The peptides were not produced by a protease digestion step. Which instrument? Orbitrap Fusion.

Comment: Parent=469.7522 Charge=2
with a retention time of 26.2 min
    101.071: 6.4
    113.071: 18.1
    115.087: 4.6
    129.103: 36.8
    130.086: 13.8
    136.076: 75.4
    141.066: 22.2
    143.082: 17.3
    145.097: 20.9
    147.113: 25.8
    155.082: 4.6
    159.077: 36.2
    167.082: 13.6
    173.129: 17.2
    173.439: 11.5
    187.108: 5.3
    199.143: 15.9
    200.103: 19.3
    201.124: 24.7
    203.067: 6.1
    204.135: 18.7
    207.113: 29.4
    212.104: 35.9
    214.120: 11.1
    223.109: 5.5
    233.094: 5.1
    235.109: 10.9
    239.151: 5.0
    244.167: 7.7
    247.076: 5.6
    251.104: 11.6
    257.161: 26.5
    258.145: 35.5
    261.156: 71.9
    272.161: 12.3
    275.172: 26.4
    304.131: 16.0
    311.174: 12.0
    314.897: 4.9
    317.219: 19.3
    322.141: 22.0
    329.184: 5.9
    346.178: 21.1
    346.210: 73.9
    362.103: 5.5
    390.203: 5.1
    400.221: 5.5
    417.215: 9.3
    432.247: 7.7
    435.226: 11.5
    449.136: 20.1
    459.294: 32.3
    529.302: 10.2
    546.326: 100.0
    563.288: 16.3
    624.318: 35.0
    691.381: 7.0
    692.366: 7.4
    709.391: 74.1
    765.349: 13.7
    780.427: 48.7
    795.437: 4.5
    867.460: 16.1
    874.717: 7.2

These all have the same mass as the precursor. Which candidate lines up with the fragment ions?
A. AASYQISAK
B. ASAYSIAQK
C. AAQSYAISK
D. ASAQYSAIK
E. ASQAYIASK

B
Matching the b and y ions to the spectrum gives 5 for A, 9 for B, 3 for C, 5 for D and 4 for E.

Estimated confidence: 99%
Interpreted peaks: y5 at 546.326, Y immonium at 136.076, y6 at 709.391, y3 at 346.210, y7 at 780.427, y1-18 at 129.103, b2 at 159.077, b3-18 at 212.104, y2-17 at 258.145, y4 at 459.294, int AY-28 at 207.113, y2-18 at 257.161, y2 at 275.172, y1 at 147.113, int SI at 201.124, b2-18 at 141.066, int SAY at 322.141, int AQ at 200.103, int SI-28 at 173.129, y8 at 867.460, int SAY-18 at 304.131, y1-17 at 130.086, int SIA at 272.161, int YS at 251.104, int AYSI at 435.226, int AY at 235.109, y5-17 at 529.302, y6-17 at 692.366, y6-18 at 691.381, Q immonium at 101.071, y3-17 at 329.184, int SIAQ at 400.221, int YS-28 at 223.109, int YS-18 at 233.094
Probable second peptide in the scan: ATSDMDIGK/2 at m/z 469.22, with y2 at 204.135, y3 at 317.219, y4 at 432.247, y5 at 563.288, y7 at 765.349